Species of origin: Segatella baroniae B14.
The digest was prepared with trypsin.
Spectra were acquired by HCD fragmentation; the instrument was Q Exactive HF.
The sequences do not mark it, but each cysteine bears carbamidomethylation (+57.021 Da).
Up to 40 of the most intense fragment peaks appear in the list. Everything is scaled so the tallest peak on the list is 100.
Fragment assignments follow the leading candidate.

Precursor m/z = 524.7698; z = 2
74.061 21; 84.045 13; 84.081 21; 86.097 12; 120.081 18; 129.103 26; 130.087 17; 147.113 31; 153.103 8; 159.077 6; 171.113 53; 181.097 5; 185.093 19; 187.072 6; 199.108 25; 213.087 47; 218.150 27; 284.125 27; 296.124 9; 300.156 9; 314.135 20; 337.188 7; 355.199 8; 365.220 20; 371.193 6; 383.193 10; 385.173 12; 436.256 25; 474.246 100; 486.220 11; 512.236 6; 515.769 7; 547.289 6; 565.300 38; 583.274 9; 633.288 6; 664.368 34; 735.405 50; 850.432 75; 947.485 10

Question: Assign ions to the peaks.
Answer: {"74.061": "a1", "84.045": "imm. E-H2O", "84.081": "imm. K-NH3", "120.081": "imm. F", "129.103": "y1-H2O", "130.087": "y1-NH3", "147.113": "y1", "159.077": "int. DA-CO", "171.113": "a2", "181.097": "b2-H2O", "185.093": "int. PD-CO", "187.072": "int. DA", "199.108": "b2", "213.087": "int. PD", "218.150": "y2", "284.125": "int. PDA", "296.124": "b3-H2O", "300.156": "int. AVE", "314.135": "b3", "365.220": "y3", "371.193": "int. AVEA", "383.193": "int. PDAV", "385.173": "b4", "436.256": "y4", "474.246": "y9^2", "512.236": "int. PDAVE", "515.769": "p-H2O^2", "547.289": "y5-H2O", "565.300": "y5", "583.274": "int. PDAVEA", "664.368": "y6", "735.405": "y7", "850.432": "y8", "947.485": "y9"}

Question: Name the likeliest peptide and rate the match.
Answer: TPDAVEAFAK
Match probability: 99%

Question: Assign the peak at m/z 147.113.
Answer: The identity of the m/z 147.113 peak is y1: the last residue (K), charge 1+.

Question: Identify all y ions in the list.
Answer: y1, y2, y3, y4, y5, y6, y7, y8 and y9.